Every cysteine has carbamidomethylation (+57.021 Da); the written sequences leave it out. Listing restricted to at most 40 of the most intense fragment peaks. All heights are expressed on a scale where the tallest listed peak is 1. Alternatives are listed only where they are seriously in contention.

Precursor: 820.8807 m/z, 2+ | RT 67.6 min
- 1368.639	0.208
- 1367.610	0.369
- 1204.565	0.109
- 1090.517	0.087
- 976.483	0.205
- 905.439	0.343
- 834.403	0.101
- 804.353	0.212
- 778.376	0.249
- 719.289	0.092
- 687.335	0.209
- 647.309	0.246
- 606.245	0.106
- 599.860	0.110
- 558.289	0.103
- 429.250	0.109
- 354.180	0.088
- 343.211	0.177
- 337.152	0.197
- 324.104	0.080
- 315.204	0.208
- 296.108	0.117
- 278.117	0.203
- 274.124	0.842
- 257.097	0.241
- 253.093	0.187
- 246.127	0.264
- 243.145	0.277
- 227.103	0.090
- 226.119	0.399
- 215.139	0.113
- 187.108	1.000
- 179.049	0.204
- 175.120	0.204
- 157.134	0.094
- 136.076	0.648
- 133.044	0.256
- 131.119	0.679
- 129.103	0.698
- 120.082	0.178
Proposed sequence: LCYNNAAFEENKPA (99%)
Modified residues: only the fixed ones
Chemical formula: C71H105N19O24S
Precursor error: +10.2 ppm
Explained intensity: 53%
Bond coverage: 11 of 13
Taxon: Nematostella vectensis
Termini: one end was not made by the enzyme
Residues the ladder does not order: L1-C2, P13-A14
Peak annotations: 120.082 is immonium F | 133.044 is immonium C(cam) | 136.076 is immonium Y | 187.108 is y2 | 243.145 is internal NK | 246.127 is a2 | 274.124 is b2 | 278.117 is internal YN | 296.108 is internal CY-CO | 315.204 is y3 | 324.104 is internal CY | 429.250 is y4 | 558.289 is y5 | 687.335 is y6 | 719.289 is b6-NH3 | 834.403 is y7 | 905.439 is y8 | 976.483 is y9 | 1090.517 is y10 | 1204.565 is y11

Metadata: Species of origin: Nematostella vectensis. Recorded for this sample: material: whole polyps (3 females pooled); strain: North Carolina population; treatment: control (20 °C, normal conditions). Protease: trypsin. Spectra were recorded on Q Exactive using HCD fragmentation.